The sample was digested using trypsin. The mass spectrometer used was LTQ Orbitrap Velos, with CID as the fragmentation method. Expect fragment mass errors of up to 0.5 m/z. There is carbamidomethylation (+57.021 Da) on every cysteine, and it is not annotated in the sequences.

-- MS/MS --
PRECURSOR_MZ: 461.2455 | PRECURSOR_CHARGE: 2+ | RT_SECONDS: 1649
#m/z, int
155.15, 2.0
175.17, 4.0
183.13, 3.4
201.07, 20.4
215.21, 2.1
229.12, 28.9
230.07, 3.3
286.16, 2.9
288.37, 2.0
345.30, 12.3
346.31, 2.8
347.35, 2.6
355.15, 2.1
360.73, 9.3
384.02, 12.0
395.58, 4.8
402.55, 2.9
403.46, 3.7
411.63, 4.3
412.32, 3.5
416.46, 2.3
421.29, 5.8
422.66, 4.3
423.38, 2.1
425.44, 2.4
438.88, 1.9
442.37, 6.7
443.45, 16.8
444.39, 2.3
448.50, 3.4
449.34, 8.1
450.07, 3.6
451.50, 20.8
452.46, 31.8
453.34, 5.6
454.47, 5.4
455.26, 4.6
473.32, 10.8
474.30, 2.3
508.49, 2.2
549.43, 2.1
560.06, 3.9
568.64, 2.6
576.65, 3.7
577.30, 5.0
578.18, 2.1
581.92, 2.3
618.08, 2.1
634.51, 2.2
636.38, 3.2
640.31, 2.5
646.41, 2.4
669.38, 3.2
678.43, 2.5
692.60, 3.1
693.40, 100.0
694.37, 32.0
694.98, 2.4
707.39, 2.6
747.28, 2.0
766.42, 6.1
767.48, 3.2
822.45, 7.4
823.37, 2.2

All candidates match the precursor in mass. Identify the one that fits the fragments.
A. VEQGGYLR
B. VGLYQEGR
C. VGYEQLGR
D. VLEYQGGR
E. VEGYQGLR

E (VEGYQGLR).

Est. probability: 99%
Ions assigned: y1 at 175.17, a2 at 201.07, b2 at 229.12, b3 at 286.16, y2 at 288.37, y3 at 345.30, a4 at 421.29, b4 at 449.34, precursor-H2O^2 at 452.46, y4 at 473.32, y4 isotope at 474.30, b5 at 577.30, b5 isotope at 578.18, y5 at 636.38, y6 at 693.40, y6 isotope at 694.37, y7 at 822.45, y7 isotope at 823.37